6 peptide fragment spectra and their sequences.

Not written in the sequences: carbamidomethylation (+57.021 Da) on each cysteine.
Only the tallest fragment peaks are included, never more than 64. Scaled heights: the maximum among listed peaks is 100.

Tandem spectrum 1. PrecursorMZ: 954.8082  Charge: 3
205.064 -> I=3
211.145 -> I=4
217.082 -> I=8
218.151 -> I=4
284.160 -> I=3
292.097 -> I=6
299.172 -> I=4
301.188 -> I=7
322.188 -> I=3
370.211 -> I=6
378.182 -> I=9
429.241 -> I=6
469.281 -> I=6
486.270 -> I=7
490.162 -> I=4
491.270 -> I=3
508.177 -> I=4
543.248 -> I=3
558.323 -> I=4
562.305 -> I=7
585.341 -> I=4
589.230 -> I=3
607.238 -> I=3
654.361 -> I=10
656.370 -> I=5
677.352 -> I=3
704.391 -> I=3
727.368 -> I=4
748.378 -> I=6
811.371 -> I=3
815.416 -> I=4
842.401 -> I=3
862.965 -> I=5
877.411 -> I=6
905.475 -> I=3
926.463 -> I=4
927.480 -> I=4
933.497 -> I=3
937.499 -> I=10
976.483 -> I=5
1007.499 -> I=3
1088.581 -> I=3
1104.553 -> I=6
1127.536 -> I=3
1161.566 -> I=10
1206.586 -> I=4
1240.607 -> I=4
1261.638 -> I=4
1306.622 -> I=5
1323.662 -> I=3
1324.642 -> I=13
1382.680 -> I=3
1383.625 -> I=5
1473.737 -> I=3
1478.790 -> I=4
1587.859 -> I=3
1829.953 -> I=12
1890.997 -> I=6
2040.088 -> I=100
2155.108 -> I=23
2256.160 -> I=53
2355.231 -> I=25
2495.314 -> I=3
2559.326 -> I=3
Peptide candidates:
- SESGM[Oxidation]VTDPITVRPDATLVEADALCAK (0.90)
Order taken from the database: S1-E2, G4-M5, P9-I10, T11-V12, P14-D15, A16-L18, A21-D22, A26-K27
Marked peaks: 218.151 = y2 +AK; 378.182 = y3 +C; 491.270 = y4 +L; 562.305 = y5 +A; 748.378 = y7 +AD; 877.411 = y8 +E; 976.483 = y9 +V; 1261.638 = y12 +ATL; 1473.737 = y14 +PD; 815.416 = y15²⁺ +R; 1829.953 = y17 +TV; 2040.088 = y19 +PI; 2155.108 = y20 +D; 2256.160 = y21 +T; 2355.231 = y22 +V; 2559.326 = y24 +GM[Oxidation]; 1323.662 = y25²⁺ +S; 217.082 = b2 +SE; 508.177 = b5 +SGM[Oxidation]; 607.238 = b6 +V; 490.162 = b5-H2O; 589.230 = b6-H2O; 205.064 = internal GM[Oxidation]; 211.145 = internal PI; 292.097 = internal SGM[Oxidation]

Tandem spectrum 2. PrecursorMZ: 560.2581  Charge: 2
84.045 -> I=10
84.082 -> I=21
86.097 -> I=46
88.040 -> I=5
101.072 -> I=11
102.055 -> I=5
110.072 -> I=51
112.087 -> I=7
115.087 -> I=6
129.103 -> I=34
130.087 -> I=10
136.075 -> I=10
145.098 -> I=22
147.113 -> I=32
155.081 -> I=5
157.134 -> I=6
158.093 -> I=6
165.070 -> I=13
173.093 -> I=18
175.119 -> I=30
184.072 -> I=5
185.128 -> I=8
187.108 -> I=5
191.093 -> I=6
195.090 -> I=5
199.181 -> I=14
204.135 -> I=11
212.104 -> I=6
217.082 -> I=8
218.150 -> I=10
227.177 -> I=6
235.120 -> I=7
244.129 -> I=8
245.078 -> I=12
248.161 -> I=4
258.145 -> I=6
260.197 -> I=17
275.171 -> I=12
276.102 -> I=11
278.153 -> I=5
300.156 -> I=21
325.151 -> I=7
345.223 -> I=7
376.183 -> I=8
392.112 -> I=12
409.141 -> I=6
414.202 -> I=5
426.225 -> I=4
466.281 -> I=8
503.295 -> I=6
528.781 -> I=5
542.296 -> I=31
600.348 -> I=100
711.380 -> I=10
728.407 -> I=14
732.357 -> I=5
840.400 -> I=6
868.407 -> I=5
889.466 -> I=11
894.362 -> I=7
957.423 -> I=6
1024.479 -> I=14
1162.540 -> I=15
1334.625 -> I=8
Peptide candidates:
- DEM[Oxidation]QPGTGIR (0.99)
Order taken from the database: D1-E2, G6-T7, G8-I9
Marked peaks: 175.119 = y1 +R; 345.223 = y3 +GI; 503.295 = y5 +GT; 600.348 = y6 +P; 728.407 = y7 +Q; 245.078 = b2 +DE; 392.112 = b3 +M[Oxidation]; 158.093 = y1-NH3; 711.380 = y7-NH3; 88.040 = a1; 217.082 = a2; 84.045 = imm E-H2O; 86.097 = imm L/I; 101.072 = imm Q; 102.055 = imm E; 112.087 = imm R-NH3

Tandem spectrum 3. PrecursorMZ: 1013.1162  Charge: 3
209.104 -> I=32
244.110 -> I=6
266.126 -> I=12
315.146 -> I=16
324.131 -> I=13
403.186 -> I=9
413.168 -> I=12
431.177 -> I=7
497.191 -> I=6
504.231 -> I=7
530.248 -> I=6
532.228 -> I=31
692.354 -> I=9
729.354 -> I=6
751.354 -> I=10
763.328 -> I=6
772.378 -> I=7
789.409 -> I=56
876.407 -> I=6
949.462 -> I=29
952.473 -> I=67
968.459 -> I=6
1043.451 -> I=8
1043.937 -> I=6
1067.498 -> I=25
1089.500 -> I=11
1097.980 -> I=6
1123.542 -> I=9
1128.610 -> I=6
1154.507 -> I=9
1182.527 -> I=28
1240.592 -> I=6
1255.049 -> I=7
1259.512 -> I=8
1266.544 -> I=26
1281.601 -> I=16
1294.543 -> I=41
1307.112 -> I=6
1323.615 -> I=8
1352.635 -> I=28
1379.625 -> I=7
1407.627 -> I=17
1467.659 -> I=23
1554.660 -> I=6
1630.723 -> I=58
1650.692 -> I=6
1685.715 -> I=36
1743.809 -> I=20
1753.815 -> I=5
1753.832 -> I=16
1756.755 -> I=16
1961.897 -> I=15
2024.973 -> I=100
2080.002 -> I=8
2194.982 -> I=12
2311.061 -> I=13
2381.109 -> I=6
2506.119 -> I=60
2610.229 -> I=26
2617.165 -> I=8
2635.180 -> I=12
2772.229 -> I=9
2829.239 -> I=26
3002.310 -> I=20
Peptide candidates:
- AHGHEPVDCGPHIYDAVDDYPPFCLR (0.99)
Order taken from the database: A1-H2, V7-D8, C9-H12, P22-R26
Marked peaks: 692.354 = y5; 789.409 = y6 +P; 952.473 = y7 +Y; 1067.498 = y8 +D; 1182.527 = y9 +D; 1281.601 = y10 +V; 1352.635 = y11 +A; 1467.659 = y12 +D; 1630.723 = y13 +Y; 1743.809 = y14 +I; 2194.982 = y18; 1097.980 = y18²⁺; 2506.119 = y21 +PVD; 2635.180 = y22 +E; 2772.229 = y23 +H; 2829.239 = y24 +G; 209.104 = b2 +AH; 266.126 = b3 +G; 403.186 = b4 +H; 532.228 = b5 +E; 315.146 = b6²⁺ +P; 1294.543 = b12; 1407.627 = b13 +I; 1685.715 = b15 +YD; 1756.755 = b16 +A; 1043.451 = b19²⁺ +VDD; 772.378 = y6-NH3; 2617.165 = y22-H2O; 504.231 = a5; 1266.544 = a12; 1379.625 = a13; 324.131 = internal GHE

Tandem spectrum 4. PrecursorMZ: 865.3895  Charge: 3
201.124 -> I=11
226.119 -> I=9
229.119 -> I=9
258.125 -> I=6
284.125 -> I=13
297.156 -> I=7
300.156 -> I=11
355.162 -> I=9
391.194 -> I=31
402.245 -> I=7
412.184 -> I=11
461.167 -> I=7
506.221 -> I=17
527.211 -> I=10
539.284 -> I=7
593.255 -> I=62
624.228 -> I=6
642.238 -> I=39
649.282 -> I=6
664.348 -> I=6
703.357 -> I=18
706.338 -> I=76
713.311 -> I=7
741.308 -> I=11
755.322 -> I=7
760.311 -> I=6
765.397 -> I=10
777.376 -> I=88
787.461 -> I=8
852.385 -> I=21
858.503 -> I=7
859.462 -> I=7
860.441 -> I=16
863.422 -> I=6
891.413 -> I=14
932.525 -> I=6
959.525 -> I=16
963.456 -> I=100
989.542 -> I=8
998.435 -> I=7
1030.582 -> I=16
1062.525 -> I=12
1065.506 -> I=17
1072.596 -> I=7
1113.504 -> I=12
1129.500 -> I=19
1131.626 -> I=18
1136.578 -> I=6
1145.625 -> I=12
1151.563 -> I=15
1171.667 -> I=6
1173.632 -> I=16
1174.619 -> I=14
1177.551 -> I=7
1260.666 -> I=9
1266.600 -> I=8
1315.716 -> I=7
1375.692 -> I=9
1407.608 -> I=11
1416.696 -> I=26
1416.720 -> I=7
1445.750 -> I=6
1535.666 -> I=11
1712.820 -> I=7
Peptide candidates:
- GIEEGYELPAGADDDVWALSDSER (0.99)
Order taken from the database: G1-E3, E4-Y6, E7-L8, P9-A10, G11-A12, S22-R24
Marked peaks: 391.194 = y3 +SER; 506.221 = y4 +D; 593.255 = y5 +S; 706.338 = y6 +L; 777.376 = y7 +A; 963.456 = y8 +W; 1062.525 = y9 +V; 1177.551 = y10 +D; 1407.608 = y12 +DD; 1535.666 = y14 +GA; 852.385 = y16²⁺ +PA; 300.156 = b3 +GIE; 649.282 = b6 +EGY; 891.413 = b8 +EL; 760.311 = b7-H2O; 863.422 = a8; 201.124 = internal LS; 226.119 = internal PAG; 258.125 = internal WA; 297.156 = internal PAGA; 412.184 = internal PAGAD; 527.211 = internal PAGADD

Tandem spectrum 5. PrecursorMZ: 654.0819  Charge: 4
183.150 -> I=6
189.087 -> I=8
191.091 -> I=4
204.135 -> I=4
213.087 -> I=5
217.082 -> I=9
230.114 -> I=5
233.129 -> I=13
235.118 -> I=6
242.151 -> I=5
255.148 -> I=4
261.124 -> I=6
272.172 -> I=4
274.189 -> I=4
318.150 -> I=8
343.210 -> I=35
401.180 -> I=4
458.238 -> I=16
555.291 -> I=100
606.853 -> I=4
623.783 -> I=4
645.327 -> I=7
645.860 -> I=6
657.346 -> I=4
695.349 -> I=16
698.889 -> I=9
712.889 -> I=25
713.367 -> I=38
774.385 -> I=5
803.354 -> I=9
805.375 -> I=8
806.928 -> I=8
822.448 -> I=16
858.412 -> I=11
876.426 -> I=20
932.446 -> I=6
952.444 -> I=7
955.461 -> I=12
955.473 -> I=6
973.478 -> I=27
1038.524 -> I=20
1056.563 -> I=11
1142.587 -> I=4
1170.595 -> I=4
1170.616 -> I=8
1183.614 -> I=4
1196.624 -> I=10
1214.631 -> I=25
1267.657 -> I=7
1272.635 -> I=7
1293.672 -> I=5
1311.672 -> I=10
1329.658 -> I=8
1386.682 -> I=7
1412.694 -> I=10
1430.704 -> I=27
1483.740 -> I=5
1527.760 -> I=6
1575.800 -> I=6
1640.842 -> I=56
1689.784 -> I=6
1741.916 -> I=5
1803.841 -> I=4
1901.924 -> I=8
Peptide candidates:
- TDPDTRPAALPHGTPLPYGTPDAPR (0.99)
Order taken from the database: T1-D2, P3-L10, P11-H12, Y18-T20, P24-R25
Marked peaks: 272.172 = y2 +PR; 343.210 = y3 +A; 458.238 = y4 +D; 555.291 = y5 +P; 876.426 = y8 +YGT; 973.478 = y9 +P; 1183.614 = y11 +PL; 1575.800 = y15; 217.082 = b2 +TD; 1038.524 = b10; 1272.635 = b12 +PH; 1329.658 = b13 +G; 1430.704 = b14 +T; 1527.760 = b15 +P; 1640.842 = b16 +L; 255.148 = y2-NH3; 695.349 = y7-H2O; 858.412 = y8-H2O; 955.461 = y9-H2O; 1741.916 = y17-H2O; 1412.694 = b14-H2O; 189.087 = a2; 213.087 = internal DP; 233.129 = internal PY-CO; 235.118 = internal PH; 261.124 = internal PY

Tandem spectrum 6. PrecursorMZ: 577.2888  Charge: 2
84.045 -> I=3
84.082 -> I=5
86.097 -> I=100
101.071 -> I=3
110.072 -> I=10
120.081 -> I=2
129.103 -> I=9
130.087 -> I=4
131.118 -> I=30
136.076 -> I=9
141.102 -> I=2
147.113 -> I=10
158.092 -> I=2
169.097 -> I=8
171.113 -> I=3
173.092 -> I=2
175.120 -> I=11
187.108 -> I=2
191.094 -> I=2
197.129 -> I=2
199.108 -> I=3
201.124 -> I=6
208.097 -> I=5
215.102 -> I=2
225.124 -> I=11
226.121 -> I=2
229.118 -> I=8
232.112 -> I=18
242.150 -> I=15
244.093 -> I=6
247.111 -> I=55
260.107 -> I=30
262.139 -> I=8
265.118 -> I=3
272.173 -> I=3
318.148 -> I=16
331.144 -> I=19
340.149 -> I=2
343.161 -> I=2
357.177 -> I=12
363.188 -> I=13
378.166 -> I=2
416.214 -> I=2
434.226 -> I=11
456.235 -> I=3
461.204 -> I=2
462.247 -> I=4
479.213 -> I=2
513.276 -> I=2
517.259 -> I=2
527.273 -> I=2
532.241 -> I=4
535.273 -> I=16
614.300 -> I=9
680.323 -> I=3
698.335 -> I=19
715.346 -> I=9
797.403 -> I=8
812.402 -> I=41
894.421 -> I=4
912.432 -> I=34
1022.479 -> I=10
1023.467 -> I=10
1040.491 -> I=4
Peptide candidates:
- LQDVYTATDK (0.99)
Order taken from the database: none
Marked peaks: 147.113 = y1 +K; 262.139 = y2 +D; 363.188 = y3 +T; 434.226 = y4 +A; 535.273 = y5 +T; 698.335 = y6 +Y; 797.403 = y7 +V; 912.432 = y8 +D; 1040.491 = y9 +Q; 242.150 = b2 +LQ; 357.177 = b3 +D; 129.103 = y1-H2O; 130.087 = y1-NH3; 416.214 = y4-H2O; 517.259 = y5-H2O; 680.323 = y6-H2O; 894.421 = y8-H2O; 1022.479 = y9-H2O; 1023.467 = y9-NH3; 225.124 = b2-NH3; 340.149 = b3-NH3; 173.092 = internal TA; 187.108 = internal DV-CO; 215.102 = internal DV; 244.093 = internal QD; 265.118 = internal YT; 343.161 = internal QDV; 378.166 = internal DVY; 479.213 = internal DVYT; 84.045 = imm Q-NH3; 84.082 = imm K-NH3; 86.097 = imm L/I; 101.071 = imm Q; 136.076 = imm Y

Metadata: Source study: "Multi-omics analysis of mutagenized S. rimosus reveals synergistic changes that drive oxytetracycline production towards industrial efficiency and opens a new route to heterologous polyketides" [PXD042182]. Taxonomy: Streptomyces rimosus subsp. rimosus. Protease used: trypsin. Which instrument? Q Exactive HF. Charge deconvolution was applied to those fragments whose charge was readable.